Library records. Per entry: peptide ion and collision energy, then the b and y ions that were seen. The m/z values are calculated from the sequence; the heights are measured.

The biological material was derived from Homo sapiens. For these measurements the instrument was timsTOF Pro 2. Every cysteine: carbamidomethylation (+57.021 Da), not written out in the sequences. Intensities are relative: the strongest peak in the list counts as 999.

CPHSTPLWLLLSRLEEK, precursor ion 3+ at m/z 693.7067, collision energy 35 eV
[
276.155 <230> <y2>
340.645 <624> <b6++>
381.211 <106> <y6++>
395.150 <817> <b3>
437.753 <230> <y7++>
482.182 <365> <b4>
490.226 <547> <b8++>
494.295 <711> <y8++>
518.282 <230> <y4>
546.768 <298> <b9++>
550.837 <999> <y9++>
583.229 <423> <b5>
643.877 <269> <y10++>
700.419 <125> <y11++>
761.415 <605> <y6>
793.366 <451> <b7>
799.469 <96> <y13++>
837.961 <96> <b14++>
874.499 <336> <y7>
902.482 <711> <b15++>
911.515 <327> <y15++>
979.445 <355> <b8>
987.583 <211> <y8>
1092.530 <346> <b9>
1100.667 <365> <y9>
1286.747 <259> <y10>
]

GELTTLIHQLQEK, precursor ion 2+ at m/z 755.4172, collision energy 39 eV
[
187.071 <720> <b2>
276.155 <508> <y2>
300.155 <246> <b3>
401.203 <901> <b4>
517.298 <442> <y4>
615.335 <426> <b6>
645.357 <606> <y5>
728.419 <344> <b7>
782.416 <999> <y6>
865.478 <180> <b8>
895.500 <770> <y7>
993.536 <884> <b9>
1008.584 <164> <y8>
1106.620 <197> <b10>
1109.631 <852> <y9>
1210.679 <164> <y10>
1234.679 <770> <b11>
1363.722 <197> <b12>
]

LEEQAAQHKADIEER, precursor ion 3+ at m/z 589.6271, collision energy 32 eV
[
304.162 <133> <y2>
499.257 <586> <y8++>
546.288 <706> <y4>
598.805 <133> <y10++>
634.323 <666> <y11++>
661.315 <533> <y5>
698.352 <999> <y12++>
732.352 <719> <y6>
732.360 <773> <b13++>
762.874 <866> <y13++>
827.395 <546> <y14++>
860.447 <613> <y7>
997.506 <599> <y8>
1125.565 <733> <y9>
]

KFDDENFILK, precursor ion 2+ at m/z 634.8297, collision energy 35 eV
[
260.197 <197> <y2>
276.171 <666> <b2>
373.281 <863> <y3>
391.198 <605> <b3>
506.225 <802> <b4>
520.349 <151> <y4>
634.392 <515> <y5>
749.310 <818> <b6>
878.462 <363> <y7>
896.378 <394> <b7>
993.489 <333> <y8>
1009.463 <333> <b8>
1140.557 <999> <y9>
]

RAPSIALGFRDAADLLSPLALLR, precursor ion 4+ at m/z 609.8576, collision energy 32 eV
[
288.203 <132> <y2>
341.734 <602> <y6++>
385.250 <337> <y7++>
472.324 <999> <y4>
585.408 <614> <y5>
592.830 <566> <b11++>
596.352 <409> <b6>
682.461 <289> <y6>
721.381 <530> <b14++>
769.493 <433> <y7>
777.923 <505> <b15++>
882.577 <686> <y8>
]

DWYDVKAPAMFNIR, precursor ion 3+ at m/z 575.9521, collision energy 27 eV
[
288.203 <451> <y2>
302.114 <999> <b2>
402.246 <670> <y3>
404.187 <378> <b6++>
424.726 <280> <y7++>
460.245 <634> <y8++>
465.177 <329> <b3>
524.292 <560> <y9++>
549.314 <755> <y4>
573.826 <731> <y10++>
580.204 <158> <b4>
631.340 <500> <y11++>
679.272 <451> <b5>
680.355 <414> <y5>
712.871 <853> <y12++>
751.392 <524> <y6>
848.445 <889> <y7>
919.482 <560> <y8>
1046.494 <292> <b9>
1047.577 <536> <y9>
1177.535 <134> <b10>
]

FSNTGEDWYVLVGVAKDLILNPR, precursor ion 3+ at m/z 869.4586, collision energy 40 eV
[
272.172 <139> <y2>
386.215 <126> <y3>
450.198 <126> <b4>
484.798 <999> <y8++>
499.299 <316> <y4>
598.362 <278> <y11++>
612.383 <506> <y5>
647.896 <632> <y12++>
704.438 <303> <y13++>
725.467 <670> <y6>
753.972 <291> <y14++>
835.504 <582> <y15++>
840.494 <139> <y7>
986.057 <797> <y17++>
1039.626 <468> <y9>
1050.578 <126> <y18++>
1079.089 <126> <y19++>
1129.613 <670> <y20++>
1186.634 <455> <y21++>
1195.716 <139> <y11>
1230.150 <303> <y22++>
1294.784 <126> <y12>
1411.653 <126> <b12>
]

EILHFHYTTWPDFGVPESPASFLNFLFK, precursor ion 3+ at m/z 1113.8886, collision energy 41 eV
[
407.265 <244> <y3>
493.277 <290> <b4>
521.261 <418> <b8++>
592.329 <604> <y10++>
635.845 <581> <y11++>
664.825 <256> <b10++>
668.377 <616> <y5>
713.351 <837> <b11++>
748.893 <999> <y13++>
826.938 <488> <y15++>
872.910 <534> <b14++>
900.472 <302> <y16++>
922.444 <407> <b15++>
970.970 <139> <b16++>
1006.512 <290> <y18++>
1015.561 <523> <y8>
1035.491 <430> <b17++>
1041.515 <116> <b8>
1079.007 <685> <b18++>
1099.552 <128> <y19++>
1142.563 <709> <b9>
1183.651 <743> <y10>
1200.599 <918> <y21++>
1270.683 <349> <y11>
1328.642 <197> <b10>
1467.200 <581> <b25++>
1496.778 <430> <y13>
]

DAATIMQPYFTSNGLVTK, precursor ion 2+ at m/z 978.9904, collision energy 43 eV
[
258.108 <207> <b3>
347.229 <292> <y3>
359.156 <372> <b4>
460.313 <368> <y4>
472.240 <537> <b5>
517.334 <57> <y5>
603.281 <476> <b6>
631.377 <52> <y6>
718.409 <254> <y7>
731.339 <160> <b7>
819.457 <122> <y8>
966.525 <108> <y9>
1129.589 <155> <y10>
1226.642 <999> <y11>
1354.700 <288> <y12>
1485.741 <155> <y13>
1598.825 <47> <y14>
1699.872 <52> <y15>
]

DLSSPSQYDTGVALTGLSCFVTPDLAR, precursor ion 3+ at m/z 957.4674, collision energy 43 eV
[
229.118 <280> <b2>
316.150 <158> <b3>
359.240 <707> <y3>
403.182 <146> <b4>
474.267 <317> <y4>
539.771 <695> <y9++>
571.320 <999> <y5>
672.367 <451> <y6>
771.436 <792> <y7>
878.389 <292> <b8>
918.504 <779> <y8>
1151.485 <707> <b11>
1165.567 <816> <y10>
1278.651 <122> <y11>
1321.591 <353> <b13>
1321.642 <500> <y25++>
1335.673 <536> <y12>
1549.804 <134> <y14>
]

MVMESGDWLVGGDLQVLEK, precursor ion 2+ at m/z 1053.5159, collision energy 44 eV
[
276.155 <192> <y2>
362.157 <137> <b3>
389.239 <329> <y3>
488.308 <479> <y4>
491.199 <890> <b4>
578.231 <287> <b5>
635.253 <137> <b6>
729.451 <329> <y6>
750.280 <356> <b7>
844.477 <329> <y7>
936.359 <192> <b8>
958.520 <780> <y9>
1049.443 <315> <b9>
1057.589 <137> <y10>
1148.511 <342> <b10>
1170.673 <137> <y11>
1262.554 <205> <b12>
1356.752 <999> <y12>
1490.665 <766> <b14>
1528.801 <287> <y14>
]

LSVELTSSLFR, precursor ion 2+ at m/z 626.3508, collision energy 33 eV
[
201.123 <411> <b2>
300.192 <427> <b3>
322.187 <81> <y2>
429.234 <370> <b4>
435.271 <387> <y3>
522.303 <491> <y4>
542.318 <218> <b5>
609.336 <725> <y5>
710.383 <975> <y6>
823.467 <999> <y7>
952.510 <620> <y8>
1051.578 <709> <y9>
1138.610 <105> <y10>
]

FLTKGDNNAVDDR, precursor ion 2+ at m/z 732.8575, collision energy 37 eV
[
261.160 <539> <b2>
290.146 <999> <y2>
405.173 <539> <y3>
490.302 <400> <b4>
504.241 <659> <y4>
575.278 <879> <y5>
662.351 <659> <b6>
689.321 <480> <y6>
803.364 <420> <y7>
918.391 <240> <y8>
975.413 <659> <y9>
1103.508 <539> <y10>
1175.569 <500> <b11>
1204.555 <839> <y11>
]